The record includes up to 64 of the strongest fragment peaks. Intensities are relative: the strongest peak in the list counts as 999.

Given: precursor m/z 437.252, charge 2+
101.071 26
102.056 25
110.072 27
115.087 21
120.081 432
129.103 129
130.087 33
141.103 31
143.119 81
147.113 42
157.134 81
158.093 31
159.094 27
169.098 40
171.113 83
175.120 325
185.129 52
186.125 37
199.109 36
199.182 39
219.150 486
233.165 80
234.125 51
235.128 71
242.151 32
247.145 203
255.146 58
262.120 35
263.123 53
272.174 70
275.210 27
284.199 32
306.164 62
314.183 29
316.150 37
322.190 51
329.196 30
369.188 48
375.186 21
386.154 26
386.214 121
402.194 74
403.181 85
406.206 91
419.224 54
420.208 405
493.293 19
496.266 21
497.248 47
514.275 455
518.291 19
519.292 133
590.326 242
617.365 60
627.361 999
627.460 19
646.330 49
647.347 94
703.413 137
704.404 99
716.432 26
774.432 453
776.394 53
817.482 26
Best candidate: VFLNQPR (55%); or VFLQNPR (40%)
These differ by one swap of neighbours.
Fragment annotation, assuming the first: y1 = 175.120; y2 = 272.174; y4 = 514.275; y5 = 627.361; y5²⁺ = 314.183; y6 = 774.432; b2 = 247.145; y1-NH3 = 158.093; y2-NH3 = 255.146; y4-H2O = 496.266; y4-NH3 = 497.248; a2 = 219.150; Imm-Q = 101.071; Imm-F = 120.081

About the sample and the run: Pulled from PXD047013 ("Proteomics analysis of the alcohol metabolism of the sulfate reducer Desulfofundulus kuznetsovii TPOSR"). Derived from Desulfofundulus sp. TPOSR. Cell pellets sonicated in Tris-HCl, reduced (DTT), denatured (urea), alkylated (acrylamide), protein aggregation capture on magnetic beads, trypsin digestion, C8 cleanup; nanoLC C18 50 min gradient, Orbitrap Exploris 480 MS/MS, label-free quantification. The sample: strain: TPOSR (DSM 110707); genome: GCF_011393055.1; material: cells; treatment: lactate (20 mM) as electron donor; time: mid-exponential phase. Digestion of the proteins employed trypsin. Spectra were acquired by HCD fragmentation; the instrument was Orbitrap Exploris 480.